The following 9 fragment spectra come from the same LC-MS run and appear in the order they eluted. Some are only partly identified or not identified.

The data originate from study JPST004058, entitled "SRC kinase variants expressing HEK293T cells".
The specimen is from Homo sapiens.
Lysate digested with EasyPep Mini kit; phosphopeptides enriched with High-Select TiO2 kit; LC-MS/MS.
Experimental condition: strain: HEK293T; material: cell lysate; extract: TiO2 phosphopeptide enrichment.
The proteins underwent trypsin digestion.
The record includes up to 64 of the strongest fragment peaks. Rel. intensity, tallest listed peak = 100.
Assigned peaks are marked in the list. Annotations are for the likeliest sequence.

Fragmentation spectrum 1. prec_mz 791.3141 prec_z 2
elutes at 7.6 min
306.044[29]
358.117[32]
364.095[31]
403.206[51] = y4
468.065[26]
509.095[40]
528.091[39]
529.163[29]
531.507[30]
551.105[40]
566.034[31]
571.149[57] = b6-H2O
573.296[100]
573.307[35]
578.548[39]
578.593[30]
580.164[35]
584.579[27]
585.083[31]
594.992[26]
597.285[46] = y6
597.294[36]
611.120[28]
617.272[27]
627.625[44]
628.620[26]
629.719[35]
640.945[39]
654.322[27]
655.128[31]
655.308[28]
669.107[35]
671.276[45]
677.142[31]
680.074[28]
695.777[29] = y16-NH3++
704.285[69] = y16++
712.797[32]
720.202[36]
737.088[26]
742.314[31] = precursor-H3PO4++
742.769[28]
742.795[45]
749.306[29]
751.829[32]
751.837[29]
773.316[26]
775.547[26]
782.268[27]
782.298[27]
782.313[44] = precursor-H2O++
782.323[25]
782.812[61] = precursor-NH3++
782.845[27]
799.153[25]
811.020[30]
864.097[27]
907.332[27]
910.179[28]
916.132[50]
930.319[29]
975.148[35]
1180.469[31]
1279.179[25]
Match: SSGGGY[Phospho]GGGPAGGHGGNR
How sure: 50%
Alternatives: S[Phospho]SGGGYGGGPAGGHGGNR (5%)
Too few site-determining ions to place the modification firmly.
Precursor neutral mass: 1580.614 Da

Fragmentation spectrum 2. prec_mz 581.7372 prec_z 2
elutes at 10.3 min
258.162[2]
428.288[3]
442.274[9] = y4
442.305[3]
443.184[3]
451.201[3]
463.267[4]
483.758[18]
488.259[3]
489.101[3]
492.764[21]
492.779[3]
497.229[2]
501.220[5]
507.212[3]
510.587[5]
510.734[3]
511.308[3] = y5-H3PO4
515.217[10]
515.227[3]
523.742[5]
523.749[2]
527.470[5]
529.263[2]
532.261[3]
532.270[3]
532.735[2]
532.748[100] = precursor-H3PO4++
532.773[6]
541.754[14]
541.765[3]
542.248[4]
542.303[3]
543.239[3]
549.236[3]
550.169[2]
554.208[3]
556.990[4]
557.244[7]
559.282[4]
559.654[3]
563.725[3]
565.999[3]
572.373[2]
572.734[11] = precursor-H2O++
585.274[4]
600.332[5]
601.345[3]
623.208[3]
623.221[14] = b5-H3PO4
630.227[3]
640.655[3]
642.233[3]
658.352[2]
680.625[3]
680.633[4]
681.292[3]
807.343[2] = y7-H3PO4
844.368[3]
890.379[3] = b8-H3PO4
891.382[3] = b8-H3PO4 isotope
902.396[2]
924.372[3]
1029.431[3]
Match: TRS[Phospho]ES[Phospho]PAVR
How sure: 80%
Alternatives: T[Phospho]RSES[Phospho]PAVR (10%); T[Phospho]RS[Phospho]ESPAVR (5%)
Too few site-determining ions to place the modification firmly.
Organism: Homo sapiens
Precursor neutral mass: 1161.460 Da

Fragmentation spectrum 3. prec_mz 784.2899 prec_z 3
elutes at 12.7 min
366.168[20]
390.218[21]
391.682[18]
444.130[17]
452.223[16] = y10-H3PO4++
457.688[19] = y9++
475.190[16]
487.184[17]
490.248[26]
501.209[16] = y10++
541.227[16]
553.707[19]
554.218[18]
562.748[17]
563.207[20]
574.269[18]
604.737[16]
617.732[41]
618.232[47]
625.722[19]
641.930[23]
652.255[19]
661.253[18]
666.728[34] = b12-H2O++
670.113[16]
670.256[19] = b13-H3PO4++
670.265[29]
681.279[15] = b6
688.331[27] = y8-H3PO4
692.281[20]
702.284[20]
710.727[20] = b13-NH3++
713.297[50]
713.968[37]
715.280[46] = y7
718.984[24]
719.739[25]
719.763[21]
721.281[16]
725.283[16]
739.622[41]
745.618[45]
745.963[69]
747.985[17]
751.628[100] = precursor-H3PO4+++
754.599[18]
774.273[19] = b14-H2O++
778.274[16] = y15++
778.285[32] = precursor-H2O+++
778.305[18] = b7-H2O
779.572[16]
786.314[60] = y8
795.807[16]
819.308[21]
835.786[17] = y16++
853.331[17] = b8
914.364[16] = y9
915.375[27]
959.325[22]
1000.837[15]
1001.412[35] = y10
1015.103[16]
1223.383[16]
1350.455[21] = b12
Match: HLDGEEDGS[Phospho]SDQSQASGT[Phospho]TGGR
How sure: 20%
Alternatives: HLDGEEDGS[Phospho]SDQSQAS[Phospho]GTTGGR (20%); HLDGEEDGSS[Phospho]DQSQASGT[Phospho]TGGR (15%); HLDGEEDGSS[Phospho]DQSQAS[Phospho]GTTGGR (10%)
Too few site-determining ions to place the modification firmly.
Precursor neutral mass: 2349.848 Da

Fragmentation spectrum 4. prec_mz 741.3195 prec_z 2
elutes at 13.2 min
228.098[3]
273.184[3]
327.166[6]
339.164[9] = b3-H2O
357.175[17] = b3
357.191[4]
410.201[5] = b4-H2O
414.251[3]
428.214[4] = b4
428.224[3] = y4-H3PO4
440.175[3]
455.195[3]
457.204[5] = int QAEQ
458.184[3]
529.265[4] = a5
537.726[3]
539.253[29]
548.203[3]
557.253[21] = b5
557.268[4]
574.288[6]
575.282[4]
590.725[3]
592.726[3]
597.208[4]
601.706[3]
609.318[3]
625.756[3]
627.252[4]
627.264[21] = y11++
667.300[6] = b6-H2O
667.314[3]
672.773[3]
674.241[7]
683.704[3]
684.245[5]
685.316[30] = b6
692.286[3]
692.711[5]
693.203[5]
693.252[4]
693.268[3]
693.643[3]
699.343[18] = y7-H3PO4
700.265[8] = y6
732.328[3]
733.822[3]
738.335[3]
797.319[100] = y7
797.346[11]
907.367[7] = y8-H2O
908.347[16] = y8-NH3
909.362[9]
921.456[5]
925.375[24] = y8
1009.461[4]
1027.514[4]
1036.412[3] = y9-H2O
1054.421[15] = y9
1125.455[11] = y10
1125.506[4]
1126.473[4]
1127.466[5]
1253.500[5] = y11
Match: EVQAEQPSSSS[Phospho]PR
How sure: 70%
Alternatives: EVQAEQPSSS[Phospho]SPR (25%)
Too few site-determining ions to place the modification firmly.
Organism: Homo sapiens
Precursor neutral mass: 1480.624 Da

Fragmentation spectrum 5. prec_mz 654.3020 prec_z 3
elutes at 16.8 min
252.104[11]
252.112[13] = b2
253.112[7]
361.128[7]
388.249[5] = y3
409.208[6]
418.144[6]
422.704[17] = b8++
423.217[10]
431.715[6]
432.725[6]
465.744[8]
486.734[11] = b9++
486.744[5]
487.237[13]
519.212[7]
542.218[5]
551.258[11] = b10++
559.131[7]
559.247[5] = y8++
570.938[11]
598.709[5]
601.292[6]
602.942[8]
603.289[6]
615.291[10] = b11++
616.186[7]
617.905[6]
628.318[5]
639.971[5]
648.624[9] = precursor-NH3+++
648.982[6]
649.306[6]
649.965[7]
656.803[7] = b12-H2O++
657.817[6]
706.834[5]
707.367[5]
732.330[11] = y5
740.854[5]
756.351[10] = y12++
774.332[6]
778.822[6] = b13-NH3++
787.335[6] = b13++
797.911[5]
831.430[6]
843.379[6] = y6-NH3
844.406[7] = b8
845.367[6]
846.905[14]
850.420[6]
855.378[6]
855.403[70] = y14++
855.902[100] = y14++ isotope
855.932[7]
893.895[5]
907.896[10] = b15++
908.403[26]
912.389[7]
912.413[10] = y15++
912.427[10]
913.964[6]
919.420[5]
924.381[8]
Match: HNPTVTGHQEQTY[Phospho]LQK
How sure: 90%
Alternatives: HNPTVTGHQEQT[Phospho]YLQK (5%)
Too few site-determining ions to place the modification firmly.
Organism: Homo sapiens
Precursor neutral mass: 1959.884 Da

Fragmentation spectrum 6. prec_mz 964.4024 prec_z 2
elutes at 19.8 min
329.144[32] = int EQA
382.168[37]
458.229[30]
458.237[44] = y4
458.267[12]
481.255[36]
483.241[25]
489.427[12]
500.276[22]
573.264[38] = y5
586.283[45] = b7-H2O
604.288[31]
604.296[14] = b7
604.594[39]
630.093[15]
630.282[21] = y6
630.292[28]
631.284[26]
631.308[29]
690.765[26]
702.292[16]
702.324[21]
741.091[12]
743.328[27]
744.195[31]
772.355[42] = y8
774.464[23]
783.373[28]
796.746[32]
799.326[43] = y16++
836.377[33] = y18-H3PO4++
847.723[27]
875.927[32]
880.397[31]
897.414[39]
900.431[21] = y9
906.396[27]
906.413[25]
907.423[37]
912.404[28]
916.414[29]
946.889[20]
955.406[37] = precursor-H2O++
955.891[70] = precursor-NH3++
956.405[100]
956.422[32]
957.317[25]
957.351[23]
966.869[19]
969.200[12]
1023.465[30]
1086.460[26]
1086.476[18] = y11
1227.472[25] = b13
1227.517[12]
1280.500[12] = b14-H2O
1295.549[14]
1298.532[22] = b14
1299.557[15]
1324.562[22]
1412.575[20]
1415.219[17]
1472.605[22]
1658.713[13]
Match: ASATSVSS[Phospho]AGEQAAGDPEGR
How sure: 45%
Alternatives: ASATSVS[Phospho]SAGEQAAGDPEGR (30%); ASATS[Phospho]VSSAGEQAAGDPEGR (20%); ASAT[Phospho]SVSSAGEQAAGDPEGR (5%)
Too few site-determining ions to place the modification firmly.
Organism: Homo sapiens
Precursor neutral mass: 1926.790 Da

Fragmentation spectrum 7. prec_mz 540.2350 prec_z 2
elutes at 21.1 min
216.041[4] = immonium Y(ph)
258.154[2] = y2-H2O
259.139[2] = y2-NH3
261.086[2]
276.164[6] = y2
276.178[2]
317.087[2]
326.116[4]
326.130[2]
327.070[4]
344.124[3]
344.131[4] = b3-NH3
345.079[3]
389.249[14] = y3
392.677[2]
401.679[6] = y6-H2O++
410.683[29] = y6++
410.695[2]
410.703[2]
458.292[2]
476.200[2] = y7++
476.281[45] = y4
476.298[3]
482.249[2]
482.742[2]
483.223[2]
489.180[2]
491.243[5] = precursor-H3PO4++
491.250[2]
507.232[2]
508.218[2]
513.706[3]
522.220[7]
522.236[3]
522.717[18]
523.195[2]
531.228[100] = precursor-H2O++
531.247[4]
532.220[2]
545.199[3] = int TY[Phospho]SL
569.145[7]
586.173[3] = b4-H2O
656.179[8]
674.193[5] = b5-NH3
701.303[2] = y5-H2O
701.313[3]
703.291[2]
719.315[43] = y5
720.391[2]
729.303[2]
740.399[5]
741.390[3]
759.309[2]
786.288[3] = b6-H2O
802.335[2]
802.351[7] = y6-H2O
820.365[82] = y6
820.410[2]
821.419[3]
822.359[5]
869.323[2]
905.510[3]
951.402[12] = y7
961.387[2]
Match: QMTY[Phospho]SLTR
How sure: 99%
Alternatives: none close
Organism: Homo sapiens
Precursor neutral mass: 1078.455 Da

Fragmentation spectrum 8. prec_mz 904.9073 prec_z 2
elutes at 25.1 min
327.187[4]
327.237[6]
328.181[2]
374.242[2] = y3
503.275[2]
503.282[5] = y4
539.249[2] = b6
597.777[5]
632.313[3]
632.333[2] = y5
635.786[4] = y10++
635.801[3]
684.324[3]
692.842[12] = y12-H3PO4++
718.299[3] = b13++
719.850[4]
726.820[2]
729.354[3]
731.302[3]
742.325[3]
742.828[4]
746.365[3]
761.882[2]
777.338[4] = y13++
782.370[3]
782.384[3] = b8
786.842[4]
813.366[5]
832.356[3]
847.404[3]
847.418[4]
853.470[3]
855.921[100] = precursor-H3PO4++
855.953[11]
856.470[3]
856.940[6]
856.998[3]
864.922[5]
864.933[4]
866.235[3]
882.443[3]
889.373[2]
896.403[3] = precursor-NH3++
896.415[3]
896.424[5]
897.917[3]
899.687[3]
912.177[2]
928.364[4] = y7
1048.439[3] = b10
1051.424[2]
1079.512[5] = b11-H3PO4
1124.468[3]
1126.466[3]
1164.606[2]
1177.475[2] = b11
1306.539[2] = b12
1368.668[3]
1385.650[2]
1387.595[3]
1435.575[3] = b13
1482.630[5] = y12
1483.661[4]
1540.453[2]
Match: [Acetyl]-AAAAPDSRVS[Phospho]EEENLK
How sure: 95%
Alternatives: none close
Organism: Homo sapiens
Precursor neutral mass: 1807.800 Da

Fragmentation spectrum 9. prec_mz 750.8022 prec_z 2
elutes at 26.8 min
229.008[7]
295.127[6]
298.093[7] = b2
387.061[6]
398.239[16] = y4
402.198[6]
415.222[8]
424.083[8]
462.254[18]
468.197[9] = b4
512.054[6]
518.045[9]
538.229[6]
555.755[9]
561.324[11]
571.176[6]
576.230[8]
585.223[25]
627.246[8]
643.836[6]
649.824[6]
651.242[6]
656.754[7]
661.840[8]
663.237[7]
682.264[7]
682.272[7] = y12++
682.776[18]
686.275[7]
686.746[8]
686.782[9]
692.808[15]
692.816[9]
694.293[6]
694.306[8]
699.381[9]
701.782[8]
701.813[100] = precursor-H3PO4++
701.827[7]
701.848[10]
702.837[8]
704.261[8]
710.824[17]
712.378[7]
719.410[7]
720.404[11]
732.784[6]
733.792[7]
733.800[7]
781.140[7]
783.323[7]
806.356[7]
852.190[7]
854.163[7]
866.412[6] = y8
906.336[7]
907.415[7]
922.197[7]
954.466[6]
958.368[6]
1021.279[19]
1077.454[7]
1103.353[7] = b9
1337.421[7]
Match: HC[Carbamidomethyl]GLS[Phospho]LS[Phospho]STPPGK
How sure: 25%
Alternatives: HC[Carbamidomethyl]GLS[Phospho]LSST[Phospho]PPGK (20%); HC[Carbamidomethyl]GLS[Phospho]LSS[Phospho]TPPGK (15%); HC[Carbamidomethyl]GLSLS[Phospho]ST[Phospho]PPGK (10%)
Too few site-determining ions to place the modification firmly.
Precursor neutral mass: 1499.590 Da